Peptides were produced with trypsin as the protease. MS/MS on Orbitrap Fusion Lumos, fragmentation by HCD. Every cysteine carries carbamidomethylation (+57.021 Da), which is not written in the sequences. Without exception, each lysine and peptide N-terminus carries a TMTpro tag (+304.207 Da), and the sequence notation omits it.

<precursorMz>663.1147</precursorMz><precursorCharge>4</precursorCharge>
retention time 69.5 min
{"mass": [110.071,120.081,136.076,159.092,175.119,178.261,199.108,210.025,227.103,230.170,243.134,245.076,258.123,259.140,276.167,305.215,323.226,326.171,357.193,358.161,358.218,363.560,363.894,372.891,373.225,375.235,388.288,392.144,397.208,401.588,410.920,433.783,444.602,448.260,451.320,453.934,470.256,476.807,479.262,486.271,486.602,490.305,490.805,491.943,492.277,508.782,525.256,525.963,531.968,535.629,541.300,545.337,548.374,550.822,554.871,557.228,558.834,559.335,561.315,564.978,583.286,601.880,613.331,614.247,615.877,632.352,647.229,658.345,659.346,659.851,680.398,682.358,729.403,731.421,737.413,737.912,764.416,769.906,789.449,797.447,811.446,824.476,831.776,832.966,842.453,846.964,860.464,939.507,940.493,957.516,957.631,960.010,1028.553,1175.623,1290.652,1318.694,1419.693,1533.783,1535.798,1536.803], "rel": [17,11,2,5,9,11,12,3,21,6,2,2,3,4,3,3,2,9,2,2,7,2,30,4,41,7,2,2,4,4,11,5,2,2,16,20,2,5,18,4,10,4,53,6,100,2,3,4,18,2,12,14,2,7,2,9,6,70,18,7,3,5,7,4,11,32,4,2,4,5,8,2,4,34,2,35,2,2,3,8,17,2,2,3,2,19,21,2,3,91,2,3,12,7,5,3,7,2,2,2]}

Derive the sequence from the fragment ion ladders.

For the precursor at m/z 663.1147 in charge state 4+, the neutral mass is 2648.430 Da.

The y ions, taken from the C-terminus, build up from water plus a proton (19.018):
y1 175.119: +156.101 = R
y2 276.167: +101.048 = T
y3 375.235: +99.068 = V
y4 561.315: +186.080 = W
y5 632.352: +71.037 = A
y6 731.421: +99.069 = V
y7 860.464: +129.043 = E
y8 957.516: +97.052 = P
y9 1028.553: +71.037 = A
y10 1175.623: +147.070 = F
y11 1290.652: +115.029 = D
y12 1419.693: +129.041 = E
From the last y ion to the whole peptide (MH+): 1229.74 = a gap, left open

From these steps alone: [1229.74]EDFAPEVAWVTR.

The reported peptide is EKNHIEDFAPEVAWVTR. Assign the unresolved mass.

[+304.2071]-EK[+304.2071]NHI accounts for the 1229.74 gap (calc. 1229.738).
The whole peptide comes to 2648.421 Da, against 2648.430 measured.

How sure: high
Peak identities:
ion	m/z
imm(H)	110.071
imm(F)	120.081
imm(W)	159.092
y1	175.119
int. PE-CO	199.108
int. PE	227.103
int. IE	243.134
int. ED	245.076
int. AW	258.123
y2-NH3	259.140
y2	276.167
cleaved tag	305.215
int. PEV	326.171
int. VAW	357.193
int. IED	358.161
b4+++	373.225
y3	375.235
int. EDF	392.144
int. APEV	397.208
b5+++	410.920
b2++	433.783
b6+++	453.934
y8-H2O++	470.256
y8++	479.262
b3++	490.805
b7+++	492.277
b8+++	541.300
b4-NH3++	550.822
b4++	559.335
y4	561.315
b9+++	564.978
int. PEVAW	583.286
b5++	615.877
y5	632.352
b6++	680.398
int. PEVAWV	682.358
b7-NH3++	729.403
y6	731.421
b7++	737.912
b8++	811.446
y7-H2O	842.453
b9++	846.964
y7	860.464
y8-H2O	939.507
y8-NH3	940.493
y8	957.516
b11++	960.010
y9	1028.553
y10	1175.623
y11	1290.652
y12	1419.693